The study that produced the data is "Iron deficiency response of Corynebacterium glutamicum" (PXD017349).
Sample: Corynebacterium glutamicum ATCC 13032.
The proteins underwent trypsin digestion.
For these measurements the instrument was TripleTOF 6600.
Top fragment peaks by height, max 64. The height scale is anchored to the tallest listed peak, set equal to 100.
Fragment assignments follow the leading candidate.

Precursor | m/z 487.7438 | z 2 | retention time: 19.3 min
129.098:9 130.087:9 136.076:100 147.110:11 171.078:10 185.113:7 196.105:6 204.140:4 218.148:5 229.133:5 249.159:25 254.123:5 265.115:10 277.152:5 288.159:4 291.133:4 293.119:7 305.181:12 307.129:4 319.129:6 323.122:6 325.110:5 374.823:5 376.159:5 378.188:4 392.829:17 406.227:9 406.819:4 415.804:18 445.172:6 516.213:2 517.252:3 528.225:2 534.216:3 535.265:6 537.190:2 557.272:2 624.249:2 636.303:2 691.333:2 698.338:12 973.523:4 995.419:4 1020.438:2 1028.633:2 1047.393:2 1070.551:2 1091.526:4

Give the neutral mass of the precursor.
973.473 Da, i.e. (m/z − 1.00728) × 2.

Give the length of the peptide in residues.
Number of residues: 8.

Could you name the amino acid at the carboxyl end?
Lysine (K)

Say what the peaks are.
y1 at 147.110; y2 at 218.148; y3 at 305.181; y4 at 406.227; y5 at 535.265; y6 at 698.338; b2 at 277.152; y1-NH3 at 130.087; y3-NH3 at 288.159; y5-H2O at 517.252; a2 at 249.159; immonium Y at 136.076

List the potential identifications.
YIYETSAK
Match confidence: high

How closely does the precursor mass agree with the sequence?
Calculation gives m/z 487.7451, hence an error of -2.7 ppm.

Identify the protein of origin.
methylmalonate-semialdehyde dehydrogenase (CoA acylating) (Cgl0160, Q8NTZ1), residues 235 to 242.